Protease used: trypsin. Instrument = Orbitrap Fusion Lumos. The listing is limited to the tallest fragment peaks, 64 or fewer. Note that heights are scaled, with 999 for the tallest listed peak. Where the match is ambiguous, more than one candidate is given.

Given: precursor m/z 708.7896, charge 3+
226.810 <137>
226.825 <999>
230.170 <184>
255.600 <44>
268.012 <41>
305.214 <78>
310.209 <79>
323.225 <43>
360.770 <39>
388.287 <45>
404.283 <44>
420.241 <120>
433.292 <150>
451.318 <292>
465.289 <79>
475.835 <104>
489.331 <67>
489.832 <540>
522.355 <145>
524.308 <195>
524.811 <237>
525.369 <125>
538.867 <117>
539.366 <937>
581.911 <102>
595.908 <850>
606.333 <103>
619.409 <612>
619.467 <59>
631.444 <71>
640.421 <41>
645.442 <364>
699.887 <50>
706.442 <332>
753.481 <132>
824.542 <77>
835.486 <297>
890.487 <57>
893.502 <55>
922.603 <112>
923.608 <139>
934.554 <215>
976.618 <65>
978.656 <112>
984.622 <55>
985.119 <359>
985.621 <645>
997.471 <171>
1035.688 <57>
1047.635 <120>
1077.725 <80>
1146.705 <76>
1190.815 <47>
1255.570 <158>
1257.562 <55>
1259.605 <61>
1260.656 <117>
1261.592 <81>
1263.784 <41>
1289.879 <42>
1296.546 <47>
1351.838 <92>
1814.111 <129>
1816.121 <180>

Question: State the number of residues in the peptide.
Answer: It has 12 residues.

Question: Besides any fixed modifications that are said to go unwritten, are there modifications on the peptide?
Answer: Yes. To be listed: a TMTpro tag on the N-terminus, a TMTpro tag on K2 and a TMTpro tag on K12.

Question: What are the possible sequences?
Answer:
* [+304.2071]-GK[+304.2071]ALVIVESPAK[+304.2071] [0.99]

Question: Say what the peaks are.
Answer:
mz,ion
451.318,y1
522.355,y2
619.409,y3
310.209,y3 2+
706.442,y4
835.486,y5
934.554,y6
1047.635,y7
1146.705,y8
433.292,b3 2+
978.656,b4
489.832,b4 2+
1077.725,b5
539.366,b5 2+
1190.815,b6
595.908,b6 2+
1289.879,b7
645.442,b7 2+
753.481,b9 2+
305.214,whole tag